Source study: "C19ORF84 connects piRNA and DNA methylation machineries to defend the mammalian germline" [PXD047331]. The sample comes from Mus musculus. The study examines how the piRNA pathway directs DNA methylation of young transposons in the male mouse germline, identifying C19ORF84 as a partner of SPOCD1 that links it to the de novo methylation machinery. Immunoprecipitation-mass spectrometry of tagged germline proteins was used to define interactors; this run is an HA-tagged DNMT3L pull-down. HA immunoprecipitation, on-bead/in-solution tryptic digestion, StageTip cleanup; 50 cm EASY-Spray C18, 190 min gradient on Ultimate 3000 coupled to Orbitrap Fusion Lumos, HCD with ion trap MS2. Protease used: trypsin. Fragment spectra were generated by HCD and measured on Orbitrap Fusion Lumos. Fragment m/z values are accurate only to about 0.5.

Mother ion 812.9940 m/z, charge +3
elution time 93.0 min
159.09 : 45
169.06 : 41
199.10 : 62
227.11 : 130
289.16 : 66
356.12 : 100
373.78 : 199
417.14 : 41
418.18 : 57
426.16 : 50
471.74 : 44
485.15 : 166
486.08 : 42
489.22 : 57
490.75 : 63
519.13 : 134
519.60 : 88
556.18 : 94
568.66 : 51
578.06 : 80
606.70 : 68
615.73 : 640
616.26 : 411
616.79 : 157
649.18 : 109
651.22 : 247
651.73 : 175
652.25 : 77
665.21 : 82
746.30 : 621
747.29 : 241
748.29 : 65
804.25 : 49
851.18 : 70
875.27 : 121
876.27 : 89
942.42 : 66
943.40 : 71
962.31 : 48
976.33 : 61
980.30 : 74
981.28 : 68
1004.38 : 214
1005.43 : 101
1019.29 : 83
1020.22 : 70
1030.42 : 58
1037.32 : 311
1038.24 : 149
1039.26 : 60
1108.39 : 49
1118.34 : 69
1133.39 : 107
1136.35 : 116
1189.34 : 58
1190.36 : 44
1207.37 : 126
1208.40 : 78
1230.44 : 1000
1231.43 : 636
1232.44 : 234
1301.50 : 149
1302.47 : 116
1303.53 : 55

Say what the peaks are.
159.09 imm W
289.16 y2
373.78 y6²⁺
418.18 y3
489.22 y4
519.13 b9²⁺
568.66 b10²⁺
578.06 b5
606.70 y10-H2O²⁺
615.73 y10²⁺
649.18 y5
651.22 y11²⁺
665.21 b6
746.30 y6
747.29 y6 13C
851.18 b7
875.27 y7
962.31 b8-H2O
980.30 b8
1004.38 y8
1005.43 y8 13C
1019.29 b9-H2O
1037.32 b9
1038.24 b9 13C
1118.34 b10-H2O
1133.39 y9
1136.35 b10
1189.34 b11-H2O
1207.37 b11
1208.40 b11 13C
1230.44 y10
1231.43 y10 13C
1301.50 y11
1302.47 y11 13C

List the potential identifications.
C[+57.0215]SDSQSWEGVAPEEEPC[+57.0215]AENR - 0.99

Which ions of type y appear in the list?
y2, y3, y4, y5, y6, y7, y8, y9, y10 and y11.

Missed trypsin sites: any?
None were missed.

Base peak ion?
Peak m/z 1230.44 -> y10: the last 10 residues (PEEEPCAENR), charge 1+.

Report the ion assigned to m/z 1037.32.
mz=1037.32; ion=b9; description=the first 9 residues (CSDSQSWEG), charge 1+